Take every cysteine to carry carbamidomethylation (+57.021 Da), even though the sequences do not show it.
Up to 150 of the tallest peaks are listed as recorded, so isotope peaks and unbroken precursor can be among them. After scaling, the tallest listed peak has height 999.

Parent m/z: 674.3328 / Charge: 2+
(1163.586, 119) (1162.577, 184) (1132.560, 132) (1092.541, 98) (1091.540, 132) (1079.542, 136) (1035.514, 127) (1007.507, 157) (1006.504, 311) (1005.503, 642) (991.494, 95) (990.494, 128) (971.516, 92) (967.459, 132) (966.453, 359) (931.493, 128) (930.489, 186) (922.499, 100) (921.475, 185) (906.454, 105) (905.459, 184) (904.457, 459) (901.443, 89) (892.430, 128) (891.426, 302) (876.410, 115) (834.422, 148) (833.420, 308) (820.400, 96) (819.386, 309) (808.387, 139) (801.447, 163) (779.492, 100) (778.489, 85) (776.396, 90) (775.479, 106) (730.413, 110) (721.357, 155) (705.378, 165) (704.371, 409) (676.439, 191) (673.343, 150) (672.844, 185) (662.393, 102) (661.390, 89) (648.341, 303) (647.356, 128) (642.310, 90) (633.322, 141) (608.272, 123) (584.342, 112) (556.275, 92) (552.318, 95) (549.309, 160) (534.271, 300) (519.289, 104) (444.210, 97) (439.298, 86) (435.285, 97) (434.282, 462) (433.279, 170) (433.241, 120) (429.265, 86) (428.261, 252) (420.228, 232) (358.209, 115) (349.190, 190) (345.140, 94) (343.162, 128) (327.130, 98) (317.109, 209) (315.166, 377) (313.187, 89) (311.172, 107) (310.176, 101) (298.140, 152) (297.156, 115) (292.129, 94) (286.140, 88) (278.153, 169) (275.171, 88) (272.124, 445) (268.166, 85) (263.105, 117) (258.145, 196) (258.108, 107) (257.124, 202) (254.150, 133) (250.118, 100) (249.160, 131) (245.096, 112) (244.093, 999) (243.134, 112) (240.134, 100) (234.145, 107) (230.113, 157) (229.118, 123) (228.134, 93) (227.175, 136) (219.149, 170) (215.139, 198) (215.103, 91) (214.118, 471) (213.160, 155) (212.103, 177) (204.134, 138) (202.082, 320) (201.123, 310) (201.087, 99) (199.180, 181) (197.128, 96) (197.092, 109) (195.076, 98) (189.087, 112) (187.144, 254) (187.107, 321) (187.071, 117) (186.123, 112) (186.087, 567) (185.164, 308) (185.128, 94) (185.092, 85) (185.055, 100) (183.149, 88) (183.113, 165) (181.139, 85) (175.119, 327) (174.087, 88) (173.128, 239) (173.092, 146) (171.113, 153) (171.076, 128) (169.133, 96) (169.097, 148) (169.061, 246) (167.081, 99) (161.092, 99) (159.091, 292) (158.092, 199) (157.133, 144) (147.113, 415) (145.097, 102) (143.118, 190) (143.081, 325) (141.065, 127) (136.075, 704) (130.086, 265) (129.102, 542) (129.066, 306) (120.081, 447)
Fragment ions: 147.11 [y1+ +K], 278.15 [y2+ +M], 349.19 [y3+ +A], 420.23 [y4+ +A], 534.27 [y5+ +N], 647.36 [y6+ +I], 704.37 [y7+ +G], 833.42 [y8+ +E], 904.46 [y9+ +A], 1005.50 [y10+ +T], 129.07 [b2+ +GA], 244.09 [b3+ +N(+0.98)], 343.16 [b4+ +V], 444.21 [b5+ +T], 129.10 [y1-H2O+], 130.09 [y1-NH3+], 315.17 [a4+], 257.12 [int(NAA)], 258.11 [int(AEG)], 286.14 [int(AN(+0.98)V)], 245.10 [b3+ 13C], 705.38 [y7+ 13C], 834.42 [y8+ 13C], 905.46 [y9+ 13C], 1006.50 [y10+ 13C], 1007.51 [y10+ 13C2]
Best candidate: GAN(+0.98)VTAEGINAAMK
Assignment confidence: 99%
Modifications: deamidation on N3
Molecular formula: C55H94N16O21S
Calculated mass: 1346.6500 Da
Precursor mass error: +0.8 ppm
Share of listed intensity explained: 27%
Order not shown by the fragments: G1-A2

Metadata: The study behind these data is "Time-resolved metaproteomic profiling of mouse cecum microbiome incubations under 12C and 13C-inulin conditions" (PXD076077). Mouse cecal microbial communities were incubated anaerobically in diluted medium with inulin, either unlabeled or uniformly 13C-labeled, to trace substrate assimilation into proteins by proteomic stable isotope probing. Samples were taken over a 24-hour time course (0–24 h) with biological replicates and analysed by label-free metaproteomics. The sample was digested using trypsin. Which instrument and fragmentation? Orbitrap Fusion and HCD.